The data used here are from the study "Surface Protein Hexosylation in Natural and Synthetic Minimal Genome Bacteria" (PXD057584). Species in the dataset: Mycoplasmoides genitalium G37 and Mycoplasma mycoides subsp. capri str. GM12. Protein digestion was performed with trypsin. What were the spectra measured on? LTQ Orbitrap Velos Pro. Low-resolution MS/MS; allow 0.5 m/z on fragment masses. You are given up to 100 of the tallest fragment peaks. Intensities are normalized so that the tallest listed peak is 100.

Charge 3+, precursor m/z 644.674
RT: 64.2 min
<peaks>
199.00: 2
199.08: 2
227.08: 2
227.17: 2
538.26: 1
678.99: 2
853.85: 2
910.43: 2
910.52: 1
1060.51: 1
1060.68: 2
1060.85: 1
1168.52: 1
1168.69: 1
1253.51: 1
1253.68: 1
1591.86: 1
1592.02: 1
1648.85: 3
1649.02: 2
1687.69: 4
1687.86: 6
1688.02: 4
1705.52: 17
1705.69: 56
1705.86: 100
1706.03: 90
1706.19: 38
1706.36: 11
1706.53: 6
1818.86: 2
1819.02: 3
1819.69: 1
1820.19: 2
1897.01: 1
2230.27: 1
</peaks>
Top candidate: IIGGSQKPNSGEILFEDK (90%)
Calculated mass: 1931.0000 Da
Fragment assignments:
m/z 227.08: b2
m/z 1168.52: b12
m/z 1591.86: y14
m/z 1648.85: y15
m/z 1687.86: y16-H2O
m/z 1705.86: y16
m/z 1819.02: y17